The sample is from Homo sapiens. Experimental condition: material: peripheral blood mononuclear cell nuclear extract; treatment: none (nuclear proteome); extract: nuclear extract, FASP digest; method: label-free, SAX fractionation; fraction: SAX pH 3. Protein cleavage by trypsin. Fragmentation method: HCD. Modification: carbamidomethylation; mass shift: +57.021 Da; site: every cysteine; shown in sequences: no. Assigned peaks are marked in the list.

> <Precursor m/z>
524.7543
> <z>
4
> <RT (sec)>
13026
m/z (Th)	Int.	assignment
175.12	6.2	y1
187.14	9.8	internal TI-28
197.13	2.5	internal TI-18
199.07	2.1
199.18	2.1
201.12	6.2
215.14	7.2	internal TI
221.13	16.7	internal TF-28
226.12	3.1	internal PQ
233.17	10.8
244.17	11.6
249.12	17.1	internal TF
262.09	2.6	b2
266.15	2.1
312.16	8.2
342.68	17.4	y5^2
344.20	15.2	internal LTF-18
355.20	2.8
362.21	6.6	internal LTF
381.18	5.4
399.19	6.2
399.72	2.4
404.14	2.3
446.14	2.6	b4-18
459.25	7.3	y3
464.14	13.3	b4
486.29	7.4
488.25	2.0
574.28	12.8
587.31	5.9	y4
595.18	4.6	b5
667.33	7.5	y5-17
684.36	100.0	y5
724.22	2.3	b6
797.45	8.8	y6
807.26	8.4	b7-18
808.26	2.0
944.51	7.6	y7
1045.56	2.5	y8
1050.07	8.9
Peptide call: CTSDMETILTFIPQFHR (prob. 99%)
PTMs: only the fixed ones
Elemental formula: C92H142N24O28S2
Matched intensity: 74%
Bonds covered: 11 of 16
Protein: Multimerin-1 (MMRN1, Q13201)
Observed mass: 2094.988 Da